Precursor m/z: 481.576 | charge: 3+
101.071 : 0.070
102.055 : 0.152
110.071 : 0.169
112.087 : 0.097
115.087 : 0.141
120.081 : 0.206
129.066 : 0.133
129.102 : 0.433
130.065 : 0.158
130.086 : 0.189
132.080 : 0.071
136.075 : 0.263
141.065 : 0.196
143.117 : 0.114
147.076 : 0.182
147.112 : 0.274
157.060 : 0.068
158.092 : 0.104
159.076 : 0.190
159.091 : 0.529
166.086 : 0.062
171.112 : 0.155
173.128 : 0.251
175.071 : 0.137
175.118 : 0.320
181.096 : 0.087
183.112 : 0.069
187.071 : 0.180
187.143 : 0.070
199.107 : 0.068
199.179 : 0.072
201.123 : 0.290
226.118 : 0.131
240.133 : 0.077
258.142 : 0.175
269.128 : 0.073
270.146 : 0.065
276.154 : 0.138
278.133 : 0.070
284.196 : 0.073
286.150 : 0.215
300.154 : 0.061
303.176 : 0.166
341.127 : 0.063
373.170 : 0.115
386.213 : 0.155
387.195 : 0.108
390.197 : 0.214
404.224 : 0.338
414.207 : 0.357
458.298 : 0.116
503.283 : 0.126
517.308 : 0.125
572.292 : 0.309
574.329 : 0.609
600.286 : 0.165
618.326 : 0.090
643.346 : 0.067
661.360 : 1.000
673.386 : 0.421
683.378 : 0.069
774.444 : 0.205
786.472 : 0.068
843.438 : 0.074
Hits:
- REQWPQC(+57.02)PTIK - 0.99
Elemental formula: C63H99N19O18S
Monoisotopic mass: 1441.7136 Da
Share of listed intensity explained: 28%
Bond coverage: 6 of 10
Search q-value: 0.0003
From protein: Cathepsin B (CTSB, P07858)
Location: 87-97
Protein's organism: Homo sapiens
Observed mass: 1441.706 Da
Residues whose order the peaks leave open: R1-E2, P5-Q6, P8-I10
Matched peaks: 159.091 [Imm-W] | 129.102 [y1-H2O+] | 414.207 [b3+] | 572.292 [a4+] | 147.112 [y1+] | 286.150 [b2+] | 130.086 [y1-NH3+] | 600.286 [b4+] | 386.213 [a3+] | 102.055 [Imm-E] | 458.298 [y4+] | 112.087 [Imm-R-NH3] | 618.326 [y5+] | 843.438 [y7+] | 101.071 [Imm-Q]

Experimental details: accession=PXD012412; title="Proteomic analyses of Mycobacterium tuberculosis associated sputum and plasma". Species in the dataset: Mycobacterium tuberculosis and Homo sapiens. Sample details: extract: FASP tryptic digest. Enzymatic digestion was performed using trypsin. These are HCD spectra acquired on Q Exactive.